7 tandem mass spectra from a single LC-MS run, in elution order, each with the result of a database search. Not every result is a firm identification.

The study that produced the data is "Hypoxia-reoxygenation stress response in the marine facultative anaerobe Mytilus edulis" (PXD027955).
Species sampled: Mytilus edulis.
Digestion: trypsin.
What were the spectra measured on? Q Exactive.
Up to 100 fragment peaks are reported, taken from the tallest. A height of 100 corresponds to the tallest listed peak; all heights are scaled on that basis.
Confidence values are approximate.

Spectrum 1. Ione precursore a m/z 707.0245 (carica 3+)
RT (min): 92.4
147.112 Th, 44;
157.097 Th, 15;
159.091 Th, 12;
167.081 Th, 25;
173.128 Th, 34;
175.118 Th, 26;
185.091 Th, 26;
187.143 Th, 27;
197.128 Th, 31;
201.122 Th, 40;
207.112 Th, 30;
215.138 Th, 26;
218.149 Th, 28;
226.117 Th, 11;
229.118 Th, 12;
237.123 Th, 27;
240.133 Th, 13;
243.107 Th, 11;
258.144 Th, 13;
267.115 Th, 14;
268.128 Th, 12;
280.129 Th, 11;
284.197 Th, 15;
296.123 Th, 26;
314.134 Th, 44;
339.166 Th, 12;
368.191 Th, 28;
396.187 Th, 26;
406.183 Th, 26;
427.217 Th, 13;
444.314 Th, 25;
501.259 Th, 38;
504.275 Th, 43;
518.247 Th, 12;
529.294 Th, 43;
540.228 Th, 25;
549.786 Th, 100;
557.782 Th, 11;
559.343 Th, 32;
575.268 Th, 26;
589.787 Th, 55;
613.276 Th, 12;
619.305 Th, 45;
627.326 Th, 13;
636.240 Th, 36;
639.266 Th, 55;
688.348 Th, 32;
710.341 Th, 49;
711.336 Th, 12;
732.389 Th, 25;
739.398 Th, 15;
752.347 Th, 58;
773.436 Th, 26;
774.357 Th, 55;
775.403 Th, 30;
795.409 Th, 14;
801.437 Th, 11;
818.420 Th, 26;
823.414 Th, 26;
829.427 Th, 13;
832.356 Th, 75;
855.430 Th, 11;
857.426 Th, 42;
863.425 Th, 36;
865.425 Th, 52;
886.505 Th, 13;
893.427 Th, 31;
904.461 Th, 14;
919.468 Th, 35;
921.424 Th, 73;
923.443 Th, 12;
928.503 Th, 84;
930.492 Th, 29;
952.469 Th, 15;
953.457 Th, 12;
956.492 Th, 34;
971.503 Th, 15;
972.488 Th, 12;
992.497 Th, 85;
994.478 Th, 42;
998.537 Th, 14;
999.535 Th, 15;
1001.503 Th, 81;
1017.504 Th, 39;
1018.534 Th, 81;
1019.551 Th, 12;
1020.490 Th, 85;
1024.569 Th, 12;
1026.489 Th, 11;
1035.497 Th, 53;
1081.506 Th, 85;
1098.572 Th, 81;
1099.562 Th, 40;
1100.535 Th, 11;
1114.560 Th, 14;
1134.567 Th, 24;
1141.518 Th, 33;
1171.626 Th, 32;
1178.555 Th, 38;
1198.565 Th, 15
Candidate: M(ox)FPRPEFVPPESEVALEK picked at isotope +1 - 85%
Mods: oxidation on M1
Chemical formula: C97H148N22O29S
Bonds covered: 7 of 17
Neutral mass: 2118.052 Da (M+1 peak)
Fragment matches: 147.112 (y(1)); 559.343 (y(5)); 904.461 (y(8)); 1001.503 (y(9)); 501.259 (y(9)++); 1098.572 (y(10)); 549.786 (y(10)++); 774.357 (b(6)); 921.424 (b(7)); 1020.490 (b(8)); 258.144 (y(2)-H2O); 855.430 (y(15)-NH3++); 857.426 (b(7)-CH4SO); 956.492 (b(8)-CH4SO); 267.115 (a(2)); 893.427 (a(7)); 992.497 (a(8)); 284.197 (internal-VAL); 296.123 (internal-PES-H2O); 314.134 (internal-PES); 540.228 (internal-PPESE); 627.326 (internal-PRPEF)

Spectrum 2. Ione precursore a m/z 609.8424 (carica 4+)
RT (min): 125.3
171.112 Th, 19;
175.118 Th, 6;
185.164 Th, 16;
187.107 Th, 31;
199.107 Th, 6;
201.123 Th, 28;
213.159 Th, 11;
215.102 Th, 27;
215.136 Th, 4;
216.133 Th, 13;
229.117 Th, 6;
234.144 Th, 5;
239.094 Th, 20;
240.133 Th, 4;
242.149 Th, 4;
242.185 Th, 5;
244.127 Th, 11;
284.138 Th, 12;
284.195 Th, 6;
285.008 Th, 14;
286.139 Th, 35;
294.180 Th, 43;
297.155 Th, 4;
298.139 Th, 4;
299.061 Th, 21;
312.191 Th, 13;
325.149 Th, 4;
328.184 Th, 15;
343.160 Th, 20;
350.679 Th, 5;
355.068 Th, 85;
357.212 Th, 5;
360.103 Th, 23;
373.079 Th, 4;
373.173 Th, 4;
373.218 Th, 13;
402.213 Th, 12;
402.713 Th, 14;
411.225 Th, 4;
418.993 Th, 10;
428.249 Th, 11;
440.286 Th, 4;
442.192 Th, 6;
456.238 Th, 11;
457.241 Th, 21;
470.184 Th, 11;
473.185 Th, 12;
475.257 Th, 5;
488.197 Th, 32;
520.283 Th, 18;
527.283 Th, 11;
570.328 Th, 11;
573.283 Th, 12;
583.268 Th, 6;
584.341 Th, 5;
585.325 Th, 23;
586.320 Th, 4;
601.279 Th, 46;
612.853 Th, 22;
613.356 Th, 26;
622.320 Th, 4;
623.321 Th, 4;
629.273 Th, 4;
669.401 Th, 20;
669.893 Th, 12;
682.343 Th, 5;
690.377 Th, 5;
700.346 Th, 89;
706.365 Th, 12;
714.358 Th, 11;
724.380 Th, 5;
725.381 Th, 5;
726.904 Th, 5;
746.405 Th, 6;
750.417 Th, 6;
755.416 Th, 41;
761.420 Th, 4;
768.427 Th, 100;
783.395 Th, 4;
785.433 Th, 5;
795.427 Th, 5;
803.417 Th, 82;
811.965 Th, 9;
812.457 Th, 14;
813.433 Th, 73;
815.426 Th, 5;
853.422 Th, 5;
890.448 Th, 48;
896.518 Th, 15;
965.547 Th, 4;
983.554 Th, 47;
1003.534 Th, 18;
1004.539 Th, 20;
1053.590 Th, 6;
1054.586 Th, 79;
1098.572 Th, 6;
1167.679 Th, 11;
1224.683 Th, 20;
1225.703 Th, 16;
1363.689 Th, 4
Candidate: VLKDEDILGDLGLASKPTLYFK picked at isotope +1 - 99%
Mods: none
Chemical formula: C113H183N25O34
Bonds covered: 16 of 21
Neutral mass: 2435.340 Da (M+1 peak)
Fragment matches: 294.180 (y(2)); 457.241 (y(3)); 570.328 (y(4)); 768.427 (y(6)); 896.518 (y(7)); 1054.586 (y(9)); 1167.679 (y(10)); 584.341 (y(10)++); 1224.683 (y(11)); 612.853 (y(11)++); 669.401 (y(12)++); 755.416 (y(14)++); 811.965 (y(15)++); 213.159 (b(2)); 585.325 (b(5)); 700.346 (b(6)); 350.679 (b(6)++); 813.433 (b(7)); 983.554 (b(9)); 1098.572 (b(10)); 726.904 (b(14)++); 750.417 (y(6)-H2O); 746.405 (y(14)-H2O++); 682.343 (b(6)-H2O); 795.427 (b(7)-H2O); 965.547 (b(9)-H2O); 761.420 (b(15)-H2O++); 185.164 (a(2)); 785.433 (a(7)); 171.112 (internal-LG); 199.107 (internal-PT); 201.123 (internal-DI-CO); 216.133 (internal-SK); 229.117 (internal-DI); 242.149 (internal-GLA); 242.185 (internal-LK); 244.127 (internal-KD); 284.195 (internal-ILG); 286.139 (internal-LGD); 312.191 (internal-PTL); 343.160 (internal-GDLG); 357.212 (internal-LKD); 360.103 (internal-DED); 373.173 (internal-KDE); 440.286 (internal-KPTL); 473.185 (internal-DEDI); 475.257 (internal-PTLY); 488.197 (internal-KDED); 622.320 (internal-PTLYF); 613.356 (y(11)++ iso1); 623.321 (internal-PTLYF iso1)

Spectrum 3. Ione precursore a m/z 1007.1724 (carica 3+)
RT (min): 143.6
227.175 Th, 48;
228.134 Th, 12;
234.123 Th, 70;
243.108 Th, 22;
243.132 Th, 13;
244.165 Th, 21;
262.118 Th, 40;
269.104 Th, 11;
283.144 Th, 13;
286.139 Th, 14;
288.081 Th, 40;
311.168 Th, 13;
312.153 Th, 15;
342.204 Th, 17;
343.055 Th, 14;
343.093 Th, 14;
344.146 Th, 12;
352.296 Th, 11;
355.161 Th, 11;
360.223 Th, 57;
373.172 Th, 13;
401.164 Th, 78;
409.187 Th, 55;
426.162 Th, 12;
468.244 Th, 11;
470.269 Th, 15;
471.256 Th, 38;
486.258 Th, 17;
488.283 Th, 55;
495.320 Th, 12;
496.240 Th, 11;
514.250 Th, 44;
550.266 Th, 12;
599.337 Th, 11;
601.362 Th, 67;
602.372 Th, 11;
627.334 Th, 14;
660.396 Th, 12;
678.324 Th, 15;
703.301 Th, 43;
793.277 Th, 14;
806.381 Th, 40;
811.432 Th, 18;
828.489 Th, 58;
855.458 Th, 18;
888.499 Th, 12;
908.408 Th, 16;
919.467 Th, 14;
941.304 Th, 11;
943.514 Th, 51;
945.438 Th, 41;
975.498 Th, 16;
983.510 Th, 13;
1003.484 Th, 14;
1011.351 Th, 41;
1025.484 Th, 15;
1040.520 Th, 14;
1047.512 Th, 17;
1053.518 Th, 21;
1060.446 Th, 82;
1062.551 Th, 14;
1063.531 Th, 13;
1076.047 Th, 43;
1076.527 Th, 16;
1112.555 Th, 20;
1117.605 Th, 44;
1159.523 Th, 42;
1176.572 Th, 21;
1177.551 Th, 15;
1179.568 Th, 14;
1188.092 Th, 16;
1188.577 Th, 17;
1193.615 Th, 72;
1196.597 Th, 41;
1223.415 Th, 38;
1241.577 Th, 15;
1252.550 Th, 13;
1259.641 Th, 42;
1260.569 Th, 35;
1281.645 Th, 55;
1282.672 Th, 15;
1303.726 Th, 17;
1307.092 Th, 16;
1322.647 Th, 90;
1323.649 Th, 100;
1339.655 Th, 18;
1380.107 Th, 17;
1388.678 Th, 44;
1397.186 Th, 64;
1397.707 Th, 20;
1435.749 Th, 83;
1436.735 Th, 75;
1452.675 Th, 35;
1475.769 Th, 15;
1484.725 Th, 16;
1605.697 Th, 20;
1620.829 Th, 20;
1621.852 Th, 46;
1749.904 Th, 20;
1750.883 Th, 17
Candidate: LLDDGINQAESIEGKLESYDNILQNVK picked at isotope +1 - 45%; LLDDGIN(deam)QAESIEGKLESYDNILQNVK - 35%; LLDDGINQ(deam)AESIEGKLESYDNILQNVK - 10%
Deamidation and a 13C precursor both add about 1 Da.
Neutral mass: 3018.495 Da (M+1 peak)
Fragment matches, taking the likeliest candidate: 360.223 (y(3)); 488.283 (y(4)); 601.362 (y(5)); 828.489 (y(7)); 943.514 (y(8)); 1193.615 (y(10)); 1322.647 (y(11)); 1435.749 (y(12)); 1620.829 (y(14)); 1749.904 (y(15)); 975.498 (y(17)++); 1196.597 (y(21)++); 1281.645 (y(23)++); 227.175 (b(2)); 342.204 (b(3)); 514.250 (b(5)); 627.334 (b(6)); 1436.735 (b(26)++); 470.269 (y(4)-H2O); 471.256 (y(4)-NH3); 1176.572 (y(10)-NH3); 1188.092 (y(21)-NH3++); 496.240 (b(5)-H2O); 486.258 (a(5)); 599.337 (a(6)); 286.139 (internal-DGI); 288.081 (internal-DDG); 344.146 (internal-LDD); 401.164 (internal-LDDG); 1323.649 (y(11) iso1)

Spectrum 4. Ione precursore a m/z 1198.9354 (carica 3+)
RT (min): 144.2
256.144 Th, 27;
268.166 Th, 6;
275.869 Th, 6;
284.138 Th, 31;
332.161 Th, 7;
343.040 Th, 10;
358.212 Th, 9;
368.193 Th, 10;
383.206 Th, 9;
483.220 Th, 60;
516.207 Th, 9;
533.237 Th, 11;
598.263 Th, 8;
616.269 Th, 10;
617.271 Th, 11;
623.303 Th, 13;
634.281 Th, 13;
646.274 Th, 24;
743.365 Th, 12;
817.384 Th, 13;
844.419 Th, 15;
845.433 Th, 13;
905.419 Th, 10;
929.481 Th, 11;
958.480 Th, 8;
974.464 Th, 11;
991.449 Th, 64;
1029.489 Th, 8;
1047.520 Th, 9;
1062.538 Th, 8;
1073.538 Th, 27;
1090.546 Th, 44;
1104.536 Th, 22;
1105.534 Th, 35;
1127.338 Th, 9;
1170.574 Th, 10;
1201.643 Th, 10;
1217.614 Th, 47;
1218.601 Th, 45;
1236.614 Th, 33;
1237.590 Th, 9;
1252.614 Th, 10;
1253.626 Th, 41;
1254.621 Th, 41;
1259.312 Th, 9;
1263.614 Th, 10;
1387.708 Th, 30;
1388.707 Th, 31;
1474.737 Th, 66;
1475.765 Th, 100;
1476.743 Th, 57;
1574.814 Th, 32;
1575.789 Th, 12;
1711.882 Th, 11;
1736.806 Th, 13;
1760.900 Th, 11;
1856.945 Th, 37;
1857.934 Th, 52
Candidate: TPYGNTPIFVYPAAQDPWVSGILISSGHFEAEK picked at isotope +3 - 80%; TPYGNTPIFVYPAAQ(deam)DPWVSGILISSGHFEAEK picked at isotope +2 - 10%
Deamidation and a 13C precursor both add about 1 Da.
Neutral mass: 3593.784 Da (M+3 peak)
Fragment matches, taking the likeliest candidate: 623.303 (y(5)); 817.384 (y(7)); 991.449 (y(9)); 1104.536 (y(10)); 1217.614 (y(11)); 1387.708 (y(13)); 1474.737 (y(14)); 1856.945 (y(17)); 533.237 (b(5)); 634.281 (b(6)); 844.419 (b(8)); 1090.546 (b(10)); 1253.626 (b(11)); 516.207 (b(5)-NH3); 616.269 (b(6)-H2O); 974.464 (b(9)-NH3); 1073.538 (b(10)-NH3); 1236.614 (b(11)-NH3); 1476.743 (b(28)-NH3++); 256.144 (internal-PW-CO); 284.138 (internal-PW); 332.161 (internal-YPA); 358.212 (internal-PIF); 368.193 (internal-PAAQ); 383.206 (internal-PWV); 483.220 (internal-PAAQD); 617.271 (b(6)-H2O iso1); 1105.534 (y(10) iso1); 1254.621 (b(11) iso1); 1388.707 (y(13) iso1); 1857.934 (y(17) iso1)

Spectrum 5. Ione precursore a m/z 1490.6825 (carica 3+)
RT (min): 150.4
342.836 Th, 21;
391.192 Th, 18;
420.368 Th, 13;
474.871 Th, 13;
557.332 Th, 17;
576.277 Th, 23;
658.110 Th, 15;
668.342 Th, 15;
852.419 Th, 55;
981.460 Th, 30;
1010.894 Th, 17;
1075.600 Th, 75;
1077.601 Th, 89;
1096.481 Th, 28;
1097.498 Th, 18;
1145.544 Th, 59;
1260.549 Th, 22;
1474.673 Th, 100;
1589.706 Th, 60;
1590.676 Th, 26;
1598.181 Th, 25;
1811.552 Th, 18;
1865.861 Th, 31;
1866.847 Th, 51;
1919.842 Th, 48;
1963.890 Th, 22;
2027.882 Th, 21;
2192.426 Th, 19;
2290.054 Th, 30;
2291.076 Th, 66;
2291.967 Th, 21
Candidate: LTTVDTPGFGDAVDNSN(deam)C(cam)WQPVIDYIDSKYDEYLNAESR picked at isotope +1 - 40%; LTTVDTPGFGDAVDN(deam)SNC(cam)WQPVIDYIDSKYDEYLNAESR picked at isotope +1 - 35%; LTTVDTPGFGDAVDNSNC(cam)WQ(deam)PVIDYIDSKYDEYLNAESR picked at isotope +1 - 10%
Neutral mass: 4469.026 Da (M+1 peak)
Fragment matches, taking the likeliest candidate: 391.192 (y(3)); 576.277 (y(5)); 852.419 (y(7)); 981.460 (y(8)); 1096.481 (y(9)); 1474.673 (y(12)); 1589.706 (y(13)); 1865.861 (y(15)); 2290.054 (y(19)); 1145.544 (y(19)++); 1598.181 (y(26)++); 1919.842 (y(33)++); 2027.882 (y(35)++); 2291.076 (y(19) iso1)

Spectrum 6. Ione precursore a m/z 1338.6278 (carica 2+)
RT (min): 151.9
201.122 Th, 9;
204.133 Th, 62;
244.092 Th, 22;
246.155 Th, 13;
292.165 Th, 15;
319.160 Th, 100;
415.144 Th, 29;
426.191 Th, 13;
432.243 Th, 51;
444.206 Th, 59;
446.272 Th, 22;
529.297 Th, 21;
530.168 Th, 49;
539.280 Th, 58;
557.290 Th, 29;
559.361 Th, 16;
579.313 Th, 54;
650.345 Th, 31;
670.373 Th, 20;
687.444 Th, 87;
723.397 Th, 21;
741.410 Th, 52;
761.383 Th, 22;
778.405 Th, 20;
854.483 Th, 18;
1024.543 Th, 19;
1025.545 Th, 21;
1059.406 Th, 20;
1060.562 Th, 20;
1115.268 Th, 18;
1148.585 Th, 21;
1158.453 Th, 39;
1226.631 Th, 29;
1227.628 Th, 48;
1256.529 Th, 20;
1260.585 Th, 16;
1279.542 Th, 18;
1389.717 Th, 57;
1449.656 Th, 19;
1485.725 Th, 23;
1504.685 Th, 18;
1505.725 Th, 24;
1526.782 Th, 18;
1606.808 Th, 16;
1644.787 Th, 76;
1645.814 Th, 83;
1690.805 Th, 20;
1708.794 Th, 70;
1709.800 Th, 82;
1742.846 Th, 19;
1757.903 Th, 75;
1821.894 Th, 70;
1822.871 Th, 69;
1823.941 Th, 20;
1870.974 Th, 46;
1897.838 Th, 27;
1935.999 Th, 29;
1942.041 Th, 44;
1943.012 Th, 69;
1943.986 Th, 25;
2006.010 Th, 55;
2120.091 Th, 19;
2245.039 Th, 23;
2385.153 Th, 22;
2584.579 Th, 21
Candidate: unassigned
Neutral mass: 2675.241 Da

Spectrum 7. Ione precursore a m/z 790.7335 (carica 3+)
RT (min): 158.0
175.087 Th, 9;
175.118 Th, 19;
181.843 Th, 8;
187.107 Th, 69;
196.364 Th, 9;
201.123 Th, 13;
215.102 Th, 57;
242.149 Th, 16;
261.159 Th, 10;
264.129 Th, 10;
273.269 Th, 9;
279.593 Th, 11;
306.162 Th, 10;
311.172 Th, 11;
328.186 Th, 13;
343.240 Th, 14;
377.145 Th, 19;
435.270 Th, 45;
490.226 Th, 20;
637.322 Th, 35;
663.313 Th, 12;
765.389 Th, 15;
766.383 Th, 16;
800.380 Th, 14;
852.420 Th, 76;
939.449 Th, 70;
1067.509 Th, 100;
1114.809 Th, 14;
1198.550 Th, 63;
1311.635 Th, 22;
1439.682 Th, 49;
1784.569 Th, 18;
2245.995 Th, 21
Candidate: DVLFNDIIQLMQSSQSDFLR picked at isotope +1 - 95%
Mods: none
Chemical formula: C104H165N27O34S
Bonds covered: 11 of 19
Neutral mass: 2369.179 Da (M+1 peak)
Fragment matches: 175.118 (y(1)); 435.270 (y(3)); 765.389 (y(6)); 852.420 (y(7)); 939.449 (y(8)); 1067.509 (y(9)); 1198.550 (y(10)); 1311.635 (y(11)); 1439.682 (y(12)); 215.102 (b(2)); 328.186 (b(3)); 800.380 (b(7)-NH3); 187.107 (a(2)); 242.149 (internal-IQ); 261.159 (internal-LF); 377.145 (internal-FND); 490.226 (internal-LFND)